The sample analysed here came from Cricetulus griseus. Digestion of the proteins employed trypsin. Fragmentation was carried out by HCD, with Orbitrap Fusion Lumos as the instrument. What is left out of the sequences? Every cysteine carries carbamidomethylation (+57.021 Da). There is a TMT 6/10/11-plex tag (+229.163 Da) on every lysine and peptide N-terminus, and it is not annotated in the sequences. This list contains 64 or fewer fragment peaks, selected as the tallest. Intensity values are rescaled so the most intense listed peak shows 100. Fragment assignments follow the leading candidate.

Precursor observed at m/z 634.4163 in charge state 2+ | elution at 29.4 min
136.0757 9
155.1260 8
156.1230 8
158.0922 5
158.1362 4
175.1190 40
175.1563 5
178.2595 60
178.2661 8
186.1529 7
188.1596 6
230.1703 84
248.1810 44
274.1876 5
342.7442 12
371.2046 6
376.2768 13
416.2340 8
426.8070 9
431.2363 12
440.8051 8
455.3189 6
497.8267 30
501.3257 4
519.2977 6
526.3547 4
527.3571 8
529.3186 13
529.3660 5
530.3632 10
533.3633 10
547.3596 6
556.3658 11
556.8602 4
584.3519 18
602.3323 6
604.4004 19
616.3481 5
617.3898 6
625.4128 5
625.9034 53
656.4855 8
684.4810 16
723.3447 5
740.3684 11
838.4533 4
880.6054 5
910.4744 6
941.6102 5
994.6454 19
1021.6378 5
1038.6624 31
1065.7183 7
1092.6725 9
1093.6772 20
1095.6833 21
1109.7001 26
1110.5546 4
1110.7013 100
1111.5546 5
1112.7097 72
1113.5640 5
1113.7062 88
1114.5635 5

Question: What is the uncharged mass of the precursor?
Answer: Applying (m/z − 1.00728) × 2 yields 1266.818 Da.

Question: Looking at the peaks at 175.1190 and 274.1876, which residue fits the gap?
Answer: Gap 99.0686: valine (V), residue mass 99.0684.

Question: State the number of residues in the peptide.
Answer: 7 residues.

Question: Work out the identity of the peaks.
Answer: y1 at 175.1190; y2 at 274.1876; y5 at 584.3519; y6 at 941.6102; b2 at 684.4810; b4 at 880.6054; b4^2 at 440.8051; b5 at 994.6454; b5^2 at 497.8267; b6^2 at 547.3596; y1-NH3 at 158.0922; y3-NH3 at 371.2046; a2 at 656.4855; precursor-H2O^2 at 625.4128; precursor-NH3^2 at 625.9034; intact tag at 230.1703

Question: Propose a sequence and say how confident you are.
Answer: PKPVNVR (good, 95%)
Likely also present: EGIPPDQQR [z=2] - b2 at 416.2340; y3 at 431.2363; b3 at 529.3186; y6 at 740.3684; b6 at 838.4533; y8 at 910.4744